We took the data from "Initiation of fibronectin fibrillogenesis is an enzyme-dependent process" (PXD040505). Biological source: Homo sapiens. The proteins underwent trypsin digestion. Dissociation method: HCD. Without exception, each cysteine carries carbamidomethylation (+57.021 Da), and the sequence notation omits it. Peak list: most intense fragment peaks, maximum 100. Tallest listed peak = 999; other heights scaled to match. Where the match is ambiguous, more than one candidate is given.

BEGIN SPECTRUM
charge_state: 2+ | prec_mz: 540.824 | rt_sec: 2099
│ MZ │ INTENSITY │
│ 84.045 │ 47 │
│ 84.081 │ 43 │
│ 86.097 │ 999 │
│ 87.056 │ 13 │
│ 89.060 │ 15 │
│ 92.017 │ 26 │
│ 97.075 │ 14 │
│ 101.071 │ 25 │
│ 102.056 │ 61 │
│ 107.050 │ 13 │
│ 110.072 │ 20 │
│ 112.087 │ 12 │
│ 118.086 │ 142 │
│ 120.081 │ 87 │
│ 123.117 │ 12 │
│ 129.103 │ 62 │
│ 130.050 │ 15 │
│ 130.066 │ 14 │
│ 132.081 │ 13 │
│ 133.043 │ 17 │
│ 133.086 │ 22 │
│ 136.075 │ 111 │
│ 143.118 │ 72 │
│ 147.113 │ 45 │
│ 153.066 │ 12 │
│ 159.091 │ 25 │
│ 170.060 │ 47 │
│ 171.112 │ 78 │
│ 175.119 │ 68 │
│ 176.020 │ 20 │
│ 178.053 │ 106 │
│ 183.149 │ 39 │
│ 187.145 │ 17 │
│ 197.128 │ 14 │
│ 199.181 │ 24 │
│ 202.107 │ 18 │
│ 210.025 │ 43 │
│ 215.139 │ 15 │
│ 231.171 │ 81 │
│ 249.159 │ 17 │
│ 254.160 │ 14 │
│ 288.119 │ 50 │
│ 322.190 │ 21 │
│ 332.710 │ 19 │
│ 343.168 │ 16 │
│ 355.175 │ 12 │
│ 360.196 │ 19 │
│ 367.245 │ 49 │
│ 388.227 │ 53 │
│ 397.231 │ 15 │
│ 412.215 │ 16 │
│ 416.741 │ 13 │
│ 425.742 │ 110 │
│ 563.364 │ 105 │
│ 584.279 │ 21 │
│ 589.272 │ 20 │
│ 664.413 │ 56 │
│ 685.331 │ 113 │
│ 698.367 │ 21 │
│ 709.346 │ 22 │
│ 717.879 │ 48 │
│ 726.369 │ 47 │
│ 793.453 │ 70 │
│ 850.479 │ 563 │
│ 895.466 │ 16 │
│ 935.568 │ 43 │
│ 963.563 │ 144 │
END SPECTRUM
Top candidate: RPLPVTEGLV 99%
Elemental formula: C49H85N13O14
Calculated mass: 1079.6339 Da
Cleavages seen: 7 of 9
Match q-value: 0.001
From protein: Lysyl oxidase homolog 3 (LOXL3, P58215)
Position in protein: 180-189
Organism: Homo sapiens
Observed mass: 1079.633 Da
Specificity: one end was not made by the enzyme
Peak assignments:
* 84.045 = imm(E-H2O)
* 86.097 = imm(L/I)
* 102.056 = imm(E)
* 112.087 = imm(R-NH3)
* 118.086 = y1+
* 143.118 = internal GL-CO
* 171.112 = internal GL
* 197.128 = internal PV
* 231.171 = y2+
* 254.160 = b2+
* 288.119 = internal TEG
* 332.710 = b6++
* 367.245 = b3+
* 388.227 = b7-H2O++
* 397.231 = b7++
* 416.741 = b8-H2O++
* 425.742 = b8++
* 563.364 = b5+
* 664.413 = b6+
* 793.453 = b7+
* 850.479 = b8+
* 935.568 = a9+
* 963.563 = b9+